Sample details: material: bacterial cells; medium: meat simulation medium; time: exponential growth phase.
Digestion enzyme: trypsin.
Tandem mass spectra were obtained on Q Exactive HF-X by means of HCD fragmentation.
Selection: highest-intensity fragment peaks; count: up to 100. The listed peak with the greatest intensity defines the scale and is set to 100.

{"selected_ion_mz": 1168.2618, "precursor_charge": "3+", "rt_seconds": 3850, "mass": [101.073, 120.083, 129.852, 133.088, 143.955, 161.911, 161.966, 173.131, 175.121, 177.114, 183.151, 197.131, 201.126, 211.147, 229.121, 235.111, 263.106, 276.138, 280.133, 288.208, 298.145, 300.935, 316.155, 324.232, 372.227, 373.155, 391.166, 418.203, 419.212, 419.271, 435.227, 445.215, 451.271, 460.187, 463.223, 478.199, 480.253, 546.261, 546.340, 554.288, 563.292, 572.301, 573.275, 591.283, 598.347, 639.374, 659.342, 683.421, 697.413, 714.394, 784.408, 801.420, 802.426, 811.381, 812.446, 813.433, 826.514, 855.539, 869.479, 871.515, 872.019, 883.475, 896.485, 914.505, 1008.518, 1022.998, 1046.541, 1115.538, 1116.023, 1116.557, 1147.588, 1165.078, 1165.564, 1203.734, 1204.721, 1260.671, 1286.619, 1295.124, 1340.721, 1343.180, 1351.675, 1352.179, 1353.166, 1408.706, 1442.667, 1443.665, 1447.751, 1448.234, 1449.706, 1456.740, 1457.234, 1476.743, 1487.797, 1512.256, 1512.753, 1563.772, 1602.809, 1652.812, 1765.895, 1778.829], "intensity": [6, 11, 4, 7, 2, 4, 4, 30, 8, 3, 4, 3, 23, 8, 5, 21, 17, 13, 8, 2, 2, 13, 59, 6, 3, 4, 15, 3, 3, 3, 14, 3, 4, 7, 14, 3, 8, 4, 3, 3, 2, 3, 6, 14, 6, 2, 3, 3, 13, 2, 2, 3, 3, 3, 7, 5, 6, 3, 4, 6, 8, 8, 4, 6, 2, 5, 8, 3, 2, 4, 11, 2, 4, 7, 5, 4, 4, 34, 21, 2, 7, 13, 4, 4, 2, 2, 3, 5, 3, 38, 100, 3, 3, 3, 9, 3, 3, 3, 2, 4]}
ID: SIDFQPLLPYVADHQSQSSEITYADVFYIR - very high, 99%
Modified residues: none | Chemical formula: C161H236N38O50 | Monoisotopic mass: 3501.7093 Da | Error: +15.5 ppm | Explained intensity: 73% | Precursor neutral mass: 3501.764 Da
Annotation:
ion	m/z
imm(Q)	101.073
imm(F)	120.083
a2	173.131
y1	175.121
internal PL-CO	183.151
b2	201.126
internal PL	211.147
internal ID	229.121
internal YA	235.111
internal DF	263.106
internal FQ	276.138
y2	288.208
b3-H2O	298.145
b3	316.155
internal PLL	324.232
internal DFQ	391.166
a4	435.227
b4-H2O	445.215
y3	451.271
b4	463.223
internal PYVAD	546.261
b5-H2O	573.275
b5	591.283
y4	598.347
internal PLLPYV	683.421
y5	697.413
b7-NH3	784.408
b7	801.420
y6	812.446
y7	883.475
b8-H2O	896.485
b8	914.505
y8	1046.541
y19^2+	1115.538
y9	1147.588
y20^2+	1165.078
y10	1260.671
y22-NH3^2+	1286.619
y22^2+	1295.124
y23-NH3^2+	1343.180
y23^2+	1351.675
y23^2+ isotope	1352.179
y25-H2O^2+	1447.751
y25-NH3^2+	1448.234
y25^2+	1456.740
y25^2+ isotope	1457.234
y12	1476.743
y26-NH3^2+	1512.256
y26-NH3^2+ isotope	1512.753
y13	1563.772